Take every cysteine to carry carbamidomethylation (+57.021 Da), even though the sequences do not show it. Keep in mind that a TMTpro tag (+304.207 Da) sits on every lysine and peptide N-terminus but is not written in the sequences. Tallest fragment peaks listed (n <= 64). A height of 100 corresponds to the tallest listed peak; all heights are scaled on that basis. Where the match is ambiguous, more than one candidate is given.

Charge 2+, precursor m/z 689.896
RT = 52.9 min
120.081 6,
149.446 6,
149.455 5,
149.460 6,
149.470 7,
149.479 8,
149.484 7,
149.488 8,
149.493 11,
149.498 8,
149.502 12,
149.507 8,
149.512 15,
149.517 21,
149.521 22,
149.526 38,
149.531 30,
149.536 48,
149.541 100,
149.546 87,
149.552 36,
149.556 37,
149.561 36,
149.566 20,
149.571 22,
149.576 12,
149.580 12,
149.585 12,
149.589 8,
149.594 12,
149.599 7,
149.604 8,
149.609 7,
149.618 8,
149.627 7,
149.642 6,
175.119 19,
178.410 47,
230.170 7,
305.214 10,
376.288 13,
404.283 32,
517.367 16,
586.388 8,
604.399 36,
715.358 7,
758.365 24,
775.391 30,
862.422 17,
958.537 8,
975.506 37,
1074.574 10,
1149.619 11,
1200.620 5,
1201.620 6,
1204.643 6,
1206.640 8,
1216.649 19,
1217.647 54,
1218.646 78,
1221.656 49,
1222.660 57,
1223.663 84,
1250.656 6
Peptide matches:
#1 VLSPPCFVR (prob. 99%)
Modified residues: only the fixed ones
Formula: C57[13C]7H104N14[15N]2O15S
Calculated mass: 1377.7763 Da
Share of listed intensity explained: 18%
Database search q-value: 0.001
Taxon: Homo sapiens
Order taken from the database: P4-C6, F7-V8
Fragment ions: imm(F) = 120.081; y1 = 175.119; whole tag = 305.214; a1 = 376.288; b1 = 404.283; b2 = 517.367; b3-H2O = 586.388; b3 = 604.399; y6-NH3 = 758.365; y6 = 775.391; y7 = 862.422; b6 = 958.537; y8 = 975.506

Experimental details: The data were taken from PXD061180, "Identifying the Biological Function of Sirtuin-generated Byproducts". Organism(s): Homo sapiens. HCT116 NP-40 lysates treated 30 min with 1 mM metabolite or water, heated 48-58 °C, soluble fraction pooled, SP3 trypsin/LysC digestion, TMTpro labelling, basic RP fractionation (12 fractions), nanoLC-MS/MS on Orbitrap Fusion Lumos, HCD MS2. The sample: strain: HCT116; material: cell lysate; extract: soluble fraction after 48-58 °C heat gradient; multiplexed treatments: water control, O-acetyl-ADP-ribose, ADP-ribose, nicotinamide, NAD, AMP (1 mM each). Proteolytic enzyme: trypsin. Recorded with HCD fragmentation (instrument: Orbitrap Fusion Lumos).